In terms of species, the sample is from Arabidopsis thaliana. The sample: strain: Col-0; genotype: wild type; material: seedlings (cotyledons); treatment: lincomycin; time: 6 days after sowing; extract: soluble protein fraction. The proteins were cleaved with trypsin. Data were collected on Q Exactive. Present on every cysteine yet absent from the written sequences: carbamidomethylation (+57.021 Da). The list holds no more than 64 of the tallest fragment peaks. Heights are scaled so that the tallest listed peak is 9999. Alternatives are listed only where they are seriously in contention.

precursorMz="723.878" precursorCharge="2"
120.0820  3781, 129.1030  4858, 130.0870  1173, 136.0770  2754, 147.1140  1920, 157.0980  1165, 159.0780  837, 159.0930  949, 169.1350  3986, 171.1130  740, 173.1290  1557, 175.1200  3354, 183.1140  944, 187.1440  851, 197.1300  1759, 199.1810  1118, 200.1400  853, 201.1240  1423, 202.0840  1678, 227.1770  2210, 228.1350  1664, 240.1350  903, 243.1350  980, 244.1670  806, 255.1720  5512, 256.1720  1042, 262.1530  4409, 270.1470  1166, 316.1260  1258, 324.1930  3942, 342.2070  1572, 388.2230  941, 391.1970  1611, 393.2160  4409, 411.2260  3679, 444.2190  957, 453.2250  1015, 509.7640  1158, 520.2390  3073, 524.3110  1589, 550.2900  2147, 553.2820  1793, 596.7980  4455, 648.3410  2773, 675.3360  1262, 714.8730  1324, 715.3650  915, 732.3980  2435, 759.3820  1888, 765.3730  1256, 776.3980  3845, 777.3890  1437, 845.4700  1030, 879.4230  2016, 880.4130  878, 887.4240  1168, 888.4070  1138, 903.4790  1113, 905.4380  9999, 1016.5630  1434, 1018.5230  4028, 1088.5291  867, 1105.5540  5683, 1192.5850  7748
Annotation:
mz,ion
175.1200,y1 +R
262.1530,y2 +S
391.1970,y3 +E
520.2390,y4 +E
648.3410,y5 +K
776.3980,y6 +Q
905.4380,y7 +E
453.2250,y7++
1018.5230,y8 +I
509.7640,y8++
1105.5540,y9 +S
553.2820,y9++
1192.5850,y10 +S
596.7980,y10++
255.1720,b2 +[Formyl]-II
342.2070,b3 +S
887.4240,y7-H2O
888.4070,y7-NH3
444.2190,y7-H2O++
1088.5291,y9-NH3
324.1930,b3-H2O
411.2260,b4-H2O
524.3110,b5-H2O
227.1770,a2
714.8730,prec-H2O++
715.3650,prec-NH3++
173.1290,int IS-CO
183.1140,int IS-H2O
201.1240,int IS
243.1350,int IE
Possible identities: {"[Formyl]-IISSIEQKEESR": "90%"}
Mods: formylation on the N-terminus
Chemical formula: C60H103N17O24
Monoisotopic mass: 1445.7362 Da
Explained intensity: 60%
Backbone bonds with an ion: 10 of 11
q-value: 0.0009
Precursor neutral mass: 1445.741 Da